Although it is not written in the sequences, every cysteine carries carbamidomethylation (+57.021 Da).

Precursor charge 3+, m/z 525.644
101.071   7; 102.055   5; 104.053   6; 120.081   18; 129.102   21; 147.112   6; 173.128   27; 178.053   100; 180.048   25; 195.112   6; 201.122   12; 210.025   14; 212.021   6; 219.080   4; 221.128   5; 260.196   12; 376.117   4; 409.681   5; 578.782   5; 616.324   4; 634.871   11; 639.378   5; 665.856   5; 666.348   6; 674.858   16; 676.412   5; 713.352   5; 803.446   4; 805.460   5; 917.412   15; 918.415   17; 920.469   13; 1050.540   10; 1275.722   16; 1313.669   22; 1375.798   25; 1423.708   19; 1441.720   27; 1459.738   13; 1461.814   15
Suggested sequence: LSVFTSNKLPLDLK, probability 90%
Modifications: none
Elemental formula: C73H123N17O21
Explained intensity: 23%
Bonds covered: 5 of 13
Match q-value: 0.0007
Protein match: Intermembrane lipid transfer protein VPS13D (VPS13D, Q5THJ4)
Protein's organism: Homo sapiens
Fragment matches: 120.081 = imm(F); 129.102 = y1-H2O; 147.112 = y1; 173.128 = a2; 201.122 = b2; 260.196 = y2; 1275.722 = y11; 1461.814 = y13

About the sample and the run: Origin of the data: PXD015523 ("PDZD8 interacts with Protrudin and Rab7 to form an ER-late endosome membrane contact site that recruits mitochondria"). Sample source (organism): Homo sapiens. Sample details: strain: HCT116; material: cells; treatment: DSP crosslinking; extract: immunoprecipitation, on-bead tryptic digest. Enzyme used for proteolysis: trypsin. The mass spectrometer was Q Exactive Plus. Fragments with a clear isotope pattern were recalculated as singly charged ions.